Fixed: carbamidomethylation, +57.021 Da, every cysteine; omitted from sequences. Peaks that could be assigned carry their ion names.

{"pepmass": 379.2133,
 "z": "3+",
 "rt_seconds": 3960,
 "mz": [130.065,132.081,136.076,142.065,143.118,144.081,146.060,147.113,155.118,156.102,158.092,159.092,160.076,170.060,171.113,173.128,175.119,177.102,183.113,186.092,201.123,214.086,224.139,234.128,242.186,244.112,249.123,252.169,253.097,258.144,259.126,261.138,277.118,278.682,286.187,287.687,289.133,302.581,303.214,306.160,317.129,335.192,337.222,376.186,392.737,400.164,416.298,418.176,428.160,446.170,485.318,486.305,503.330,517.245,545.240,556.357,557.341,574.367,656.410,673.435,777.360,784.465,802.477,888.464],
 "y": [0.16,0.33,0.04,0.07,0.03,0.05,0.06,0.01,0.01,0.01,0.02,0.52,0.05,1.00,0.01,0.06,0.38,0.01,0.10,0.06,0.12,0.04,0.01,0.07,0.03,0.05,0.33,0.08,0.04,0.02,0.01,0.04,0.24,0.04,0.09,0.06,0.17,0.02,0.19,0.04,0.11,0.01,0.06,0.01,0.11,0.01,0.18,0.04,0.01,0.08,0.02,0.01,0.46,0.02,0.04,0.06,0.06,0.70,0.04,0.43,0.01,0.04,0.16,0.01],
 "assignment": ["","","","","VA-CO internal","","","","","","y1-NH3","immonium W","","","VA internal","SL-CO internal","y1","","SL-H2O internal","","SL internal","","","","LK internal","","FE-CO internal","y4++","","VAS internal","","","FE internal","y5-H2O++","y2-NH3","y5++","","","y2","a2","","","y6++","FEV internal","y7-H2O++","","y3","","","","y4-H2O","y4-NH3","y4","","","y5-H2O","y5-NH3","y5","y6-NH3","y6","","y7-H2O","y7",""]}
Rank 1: WFEVASLKR
Conf.: 99%
Modifications: none
Molecular formula: C54H82N14O13
Precursor mass error: -0.4 ppm
Intensity explained: 64%
Bonds covered: 7 of 8
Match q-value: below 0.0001
Source protein: Apolipoprotein D (KK1_006004, A0A151U267)
Position in protein: 122-130
Taxon: Cajanus cajan
Measured neutral mass: 1134.618 Da

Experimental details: Species of origin: Cajanus cajan. Recorded for this sample: material: leaf. Proteolysis: trypsin. The peptides were measured on Q Exactive HF.